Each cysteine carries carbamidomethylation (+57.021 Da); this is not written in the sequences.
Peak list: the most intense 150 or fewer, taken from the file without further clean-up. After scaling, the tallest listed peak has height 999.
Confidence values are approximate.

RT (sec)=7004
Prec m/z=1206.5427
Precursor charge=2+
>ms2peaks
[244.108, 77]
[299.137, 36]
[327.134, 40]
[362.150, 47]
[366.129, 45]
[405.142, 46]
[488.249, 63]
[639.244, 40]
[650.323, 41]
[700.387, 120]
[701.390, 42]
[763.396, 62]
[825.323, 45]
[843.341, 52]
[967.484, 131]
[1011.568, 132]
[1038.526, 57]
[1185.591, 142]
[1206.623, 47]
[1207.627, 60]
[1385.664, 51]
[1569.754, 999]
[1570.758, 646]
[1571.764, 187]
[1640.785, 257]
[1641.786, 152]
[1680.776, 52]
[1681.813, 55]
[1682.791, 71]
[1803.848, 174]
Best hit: GWSDYYAPSAEFAGFLTSETGR
Reliability: 90%
Mods: none; Chemical formula: C110H150N26O36; Monoisotopic mass: 2411.0706 Da; Error: +0.1 ppm; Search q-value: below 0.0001; Protein match: Uncharacterized protein UPF0065 (Pden_3075, A1B6L2); Precursor neutral mass: 2411.071 Da
Ions assigned: 650.323 y_6; 763.396 y_7; 967.484 y_9; 1038.526 y_10; 1185.591 y_11; 1385.664 y_13; 1569.754 y_15; 1640.785 y_16; 1803.848 y_17; 244.108 b_2; 843.341 b_7; 825.323 b_7-H2O; 299.137 int(YY-CO); 327.134 int(YY); 366.129 int(SDY); 1570.758 y_15 iso1; 1571.764 y_15 iso2; 1641.786 y_16 iso1

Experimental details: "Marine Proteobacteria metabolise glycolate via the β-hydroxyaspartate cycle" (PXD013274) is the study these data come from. Sample source (organism): Paracoccus denitrificans PD1222. Sample details: strain: PD1222; material: cells; time: mid-exponential phase; extract: SDS lysate, tryptic peptides (SP3). The protease here was trypsin. Spectra from Q Exactive.